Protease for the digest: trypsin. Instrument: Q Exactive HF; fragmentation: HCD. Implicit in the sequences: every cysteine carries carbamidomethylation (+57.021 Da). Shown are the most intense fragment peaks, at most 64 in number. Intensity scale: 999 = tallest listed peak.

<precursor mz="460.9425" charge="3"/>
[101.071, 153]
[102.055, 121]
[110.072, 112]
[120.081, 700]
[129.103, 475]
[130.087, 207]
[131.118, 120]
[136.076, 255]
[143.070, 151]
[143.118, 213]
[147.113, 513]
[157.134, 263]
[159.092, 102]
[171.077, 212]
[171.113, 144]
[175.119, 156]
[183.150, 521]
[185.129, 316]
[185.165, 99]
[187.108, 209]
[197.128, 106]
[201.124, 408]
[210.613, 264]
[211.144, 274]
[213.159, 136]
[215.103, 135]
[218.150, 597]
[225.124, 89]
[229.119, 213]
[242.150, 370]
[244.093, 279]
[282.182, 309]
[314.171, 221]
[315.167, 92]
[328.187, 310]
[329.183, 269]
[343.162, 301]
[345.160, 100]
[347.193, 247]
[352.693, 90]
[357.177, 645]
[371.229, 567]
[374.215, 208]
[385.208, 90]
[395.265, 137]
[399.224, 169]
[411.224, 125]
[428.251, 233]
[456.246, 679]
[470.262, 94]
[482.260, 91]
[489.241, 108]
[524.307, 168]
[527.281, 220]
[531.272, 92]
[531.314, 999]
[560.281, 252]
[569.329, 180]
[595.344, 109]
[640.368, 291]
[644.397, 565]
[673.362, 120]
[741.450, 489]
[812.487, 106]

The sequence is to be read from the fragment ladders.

Since the precursor at m/z 460.9425 has charge 3+, its neutral mass is 1379.806 Da.

y ladder as read from the C-terminus, with water plus a proton (19.018) as the base:
y1 147.113: +128.095 = K
y2 218.150: +71.037 = A
y3 347.193: +129.043 = E
y5 531.314: +184.121 = a gap that fits A + L/I (order open)
y6 644.397: +113.083 = L/I
y7 741.450: +97.053 = P
y8 812.487: +71.037 = A
The last y ion falls 568.33 short of MH+, which corresponds to a stretch that the mass alone does not identify

Reading from the N-terminal end, the b series starts at a proton (1.007):
b2 242.150: +241.143 = a gap that fits L/I + Q (order open)
b3 357.177: +115.027 = D
b4 456.246: +99.069 = V
b5 569.329: +113.083 = L/I
b6 640.368: +71.039 = A

That gives [241.143 Da]DVLAPL[184.121 Da]EAK; these steps do not settle the rest. L is written for L/I.

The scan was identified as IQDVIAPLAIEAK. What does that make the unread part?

Gap 241.143 -> IQ (241.143)
Gap 184.121 -> AI (184.121)
The whole peptide comes to 1379.802 Da, against 1379.806 measured.

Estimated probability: 99%
Annotated peaks: 101.071: immonium Q; 102.055: immonium E; 129.103: y(1)-H2O; 130.087: y(1)-NH3; 147.113: y(1); 157.134: internal IA-CO; 183.150: internal PL-CO; 185.129: internal IA; 185.165: internal VI-CO; 187.108: internal DV-CO; 201.124: y(2)-NH3; 211.144: internal PL; 213.159: internal VI; 215.103: internal DV; 218.150: y(2); 225.124: b(2)-NH3; 242.150: b(2); 244.093: internal QD; 282.182: internal IAP; 314.171: internal AIE; 328.187: internal DVI; 329.183: a(3); 343.162: internal QDV; 347.193: y(3); 357.177: b(3); 371.229: y(7)^2; 385.208: internal AIEA; 395.265: internal IAPL; 399.224: internal DVIA; 428.251: a(4); 456.246: b(4); 524.307: internal PLAIE; 531.314: y(5); 569.329: b(5); 595.344: internal PLAIEA; 640.368: b(6); 644.397: y(6); 741.450: y(7); 812.487: y(8)